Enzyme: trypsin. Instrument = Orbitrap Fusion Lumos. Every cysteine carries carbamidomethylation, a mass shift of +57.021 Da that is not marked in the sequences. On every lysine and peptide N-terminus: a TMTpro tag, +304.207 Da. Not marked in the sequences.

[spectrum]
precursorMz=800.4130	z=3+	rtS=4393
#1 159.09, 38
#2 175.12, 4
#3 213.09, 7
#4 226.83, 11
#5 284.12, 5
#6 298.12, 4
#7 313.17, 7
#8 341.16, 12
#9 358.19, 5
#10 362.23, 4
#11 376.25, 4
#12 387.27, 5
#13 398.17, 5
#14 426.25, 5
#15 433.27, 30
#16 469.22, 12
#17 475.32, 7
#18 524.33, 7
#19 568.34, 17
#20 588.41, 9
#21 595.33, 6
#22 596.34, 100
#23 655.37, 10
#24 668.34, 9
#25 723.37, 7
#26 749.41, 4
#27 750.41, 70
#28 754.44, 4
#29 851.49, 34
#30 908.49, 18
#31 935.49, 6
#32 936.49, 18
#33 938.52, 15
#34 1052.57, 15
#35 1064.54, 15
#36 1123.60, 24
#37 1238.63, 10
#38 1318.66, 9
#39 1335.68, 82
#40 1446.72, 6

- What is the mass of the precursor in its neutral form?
  (m/z − 1.00728) × 3 = 2398.217 Da.

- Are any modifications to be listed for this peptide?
  None to report.

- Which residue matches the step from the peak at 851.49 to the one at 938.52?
  It works out to 87.03, which fits serine (S) (residue mass 87.03).

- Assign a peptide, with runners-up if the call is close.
  GAYPGWQPDANSPVMHLVR
Certainty: confident, 99%

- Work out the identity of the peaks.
  m/z 596.34: b(3)
m/z 1335.68: y(12)
m/z 750.41: b(5)
m/z 159.09: Imm-W
m/z 851.49: y(7)
m/z 433.27: b(2)
m/z 1123.60: y(10)
m/z 908.49: a(6)
m/z 936.49: b(6)
m/z 568.34: a(3)
m/z 938.52: y(8)
m/z 1052.57: y(9)
m/z 1064.54: b(7)
m/z 469.22: internal-PGWQ
m/z 341.16: internal-PGW
m/z 1238.63: y(11)
m/z 655.37: y(5)
m/z 668.34: y(12)^2
m/z 1318.66: y(12)-NH3
m/z 723.37: y(13)-H2O^2
m/z 524.33: y(4)
m/z 213.09: internal-PD
m/z 1446.72: y(13)-NH3
m/z 284.12: internal-PDA
m/z 426.25: y(7)^2
m/z 398.17: internal-PDAN
m/z 387.27: y(3)
m/z 362.23: b(1)
m/z 175.12: y(1)
m/z 754.44: y(6)

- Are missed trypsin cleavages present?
  Zero.

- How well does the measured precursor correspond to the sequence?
  The calculated m/z is 800.4132, so the error is -0.2 ppm.

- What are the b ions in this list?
  b1, b2, b3, b5, b6 and b7.

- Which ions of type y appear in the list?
  y1, y3, y4, y5, y6, y7, y8, y9, y10, y11 and y12.